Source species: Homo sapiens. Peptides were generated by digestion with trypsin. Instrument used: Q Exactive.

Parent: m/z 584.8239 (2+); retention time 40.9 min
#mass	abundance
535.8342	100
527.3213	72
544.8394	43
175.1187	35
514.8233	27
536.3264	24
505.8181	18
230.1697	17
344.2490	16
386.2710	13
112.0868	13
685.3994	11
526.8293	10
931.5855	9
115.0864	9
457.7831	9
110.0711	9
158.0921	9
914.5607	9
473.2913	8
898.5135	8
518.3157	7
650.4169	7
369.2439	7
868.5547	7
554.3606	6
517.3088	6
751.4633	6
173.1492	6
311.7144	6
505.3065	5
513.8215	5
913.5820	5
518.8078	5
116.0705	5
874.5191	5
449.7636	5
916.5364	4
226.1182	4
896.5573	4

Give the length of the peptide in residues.
Length: 7 residues.

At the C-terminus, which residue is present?
R = arginine.

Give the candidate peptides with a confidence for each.
[TMT6plex]-RVS[Phospho]LTQR
How sure: probable

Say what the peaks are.
mz,ion
535.8342,p-H3PO4²⁺
175.1187,y1
230.1697,intact tag
386.2710,b1
112.0868,immonium R-NH3
685.3994,y6-H3PO4
158.0921,y1-NH3
554.3606,b3-H3PO4
517.3088,y4
896.5573,b6-H3PO4

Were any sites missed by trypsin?
1, after R1.

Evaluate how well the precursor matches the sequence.
Calculation gives m/z 584.8237, hence an error of +0.4 ppm.

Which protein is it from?
Protein phosphatase 1 regulatory subunit 16A (PPP1R16A, Q96I34), residues 351 to 357.

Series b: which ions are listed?
b1.